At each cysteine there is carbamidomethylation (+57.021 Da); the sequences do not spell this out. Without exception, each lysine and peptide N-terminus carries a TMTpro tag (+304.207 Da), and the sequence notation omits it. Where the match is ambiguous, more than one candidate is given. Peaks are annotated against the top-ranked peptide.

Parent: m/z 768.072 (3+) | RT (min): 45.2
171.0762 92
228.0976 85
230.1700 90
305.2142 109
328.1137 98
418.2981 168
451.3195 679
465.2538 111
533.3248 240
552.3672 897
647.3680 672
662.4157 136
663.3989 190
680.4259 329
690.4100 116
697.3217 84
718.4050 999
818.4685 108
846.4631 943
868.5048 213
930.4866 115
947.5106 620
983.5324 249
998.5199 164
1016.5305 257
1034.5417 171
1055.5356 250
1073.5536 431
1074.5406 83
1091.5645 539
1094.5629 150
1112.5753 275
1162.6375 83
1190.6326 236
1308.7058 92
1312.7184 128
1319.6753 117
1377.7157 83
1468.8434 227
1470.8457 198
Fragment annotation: {"cleaved tag": 305.21, "b1": 418.30, "y1": 451.32, "b2": 533.32, "y2": 552.37, "b3": 647.37, "y3-H2O": 662.42, "y3-NH3": 663.40, "y3": 680.43, "a4": 690.41, "b4": 718.41, "a5": 818.47, "b5": 846.46, "y5": 868.50, "b6-NH3": 930.49, "b6": 947.51, "y6": 983.53, "b7-H2O": 1016.53, "b7": 1034.54, "b8-H2O": 1073.55, "b8-NH3": 1074.54, "b8": 1091.56, "y7-H2O": 1094.56, "y7": 1112.58, "a9": 1162.64, "b9": 1190.63, "b10": 1319.68}
Shortlist:
1. LDNAQTSGVEDTSQTK 0.99
PTMs: only the fixed ones
Elemental formula: C83[13C]14H162N22[15N]4O37
Share of listed intensity explained: 84%
Bonds covered: 14 of 15
Stretches of unproven order: T12-S13

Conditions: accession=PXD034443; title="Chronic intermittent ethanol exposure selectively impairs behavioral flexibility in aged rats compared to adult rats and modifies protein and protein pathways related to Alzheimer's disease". The sample analysed here came from Rattus norvegicus. Digestion protease: trypsin. Mass spectrometer: Q Exactive HF.